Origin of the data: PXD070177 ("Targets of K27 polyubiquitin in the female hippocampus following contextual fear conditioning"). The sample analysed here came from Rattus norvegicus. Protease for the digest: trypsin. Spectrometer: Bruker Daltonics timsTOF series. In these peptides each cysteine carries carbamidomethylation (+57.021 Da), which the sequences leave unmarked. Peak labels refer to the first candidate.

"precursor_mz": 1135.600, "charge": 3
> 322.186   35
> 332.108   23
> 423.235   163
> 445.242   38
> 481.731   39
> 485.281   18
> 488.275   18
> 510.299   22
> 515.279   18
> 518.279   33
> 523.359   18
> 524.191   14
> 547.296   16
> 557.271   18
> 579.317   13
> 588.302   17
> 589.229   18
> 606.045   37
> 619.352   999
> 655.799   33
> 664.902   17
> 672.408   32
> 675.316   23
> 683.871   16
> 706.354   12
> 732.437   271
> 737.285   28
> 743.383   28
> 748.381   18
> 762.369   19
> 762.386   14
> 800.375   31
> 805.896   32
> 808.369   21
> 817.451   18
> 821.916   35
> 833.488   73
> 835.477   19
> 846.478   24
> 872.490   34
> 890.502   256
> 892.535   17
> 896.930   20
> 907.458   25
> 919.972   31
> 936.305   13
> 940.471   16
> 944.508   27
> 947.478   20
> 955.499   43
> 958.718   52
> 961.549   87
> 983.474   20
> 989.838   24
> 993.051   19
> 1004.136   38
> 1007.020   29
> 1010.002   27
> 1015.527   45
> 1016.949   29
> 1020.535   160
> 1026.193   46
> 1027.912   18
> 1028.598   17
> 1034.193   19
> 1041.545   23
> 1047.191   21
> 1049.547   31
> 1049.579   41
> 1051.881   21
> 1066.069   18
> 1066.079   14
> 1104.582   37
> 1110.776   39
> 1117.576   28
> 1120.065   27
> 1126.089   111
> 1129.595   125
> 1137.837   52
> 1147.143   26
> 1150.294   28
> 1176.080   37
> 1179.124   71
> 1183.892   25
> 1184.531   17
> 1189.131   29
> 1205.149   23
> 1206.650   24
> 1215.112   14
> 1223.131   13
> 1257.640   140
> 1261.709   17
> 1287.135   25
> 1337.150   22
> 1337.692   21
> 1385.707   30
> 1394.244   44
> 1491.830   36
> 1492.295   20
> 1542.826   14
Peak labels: [(322.19, "y2"), (423.24, "y3"), (619.35, "y5"), (732.44, "y6"), (833.49, "y7"), (890.50, "y8"), (961.55, "y9"), (1206.65, "y12"), (940.47, "b8"), (1257.64, "b11"), (1385.71, "b12"), (821.92, "b14++"), (1049.55, "b19++"), (1179.12, "b22++"), (1337.15, "b26++"), (872.49, "y8-H2O"), (944.51, "y9-NH3"), (1066.07, "y21-NH3++"), (557.27, "b5-H2O"), (919.97, "b16-H2O++"), (955.50, "b17-H2O++"), (1129.60, "precursor-H2O+++"), (445.24, "internal PVTF")]
Ranking:
- KN[Deamidated]PFSFFAGIFQAWITALGTASSAGTLPVTFR - 75%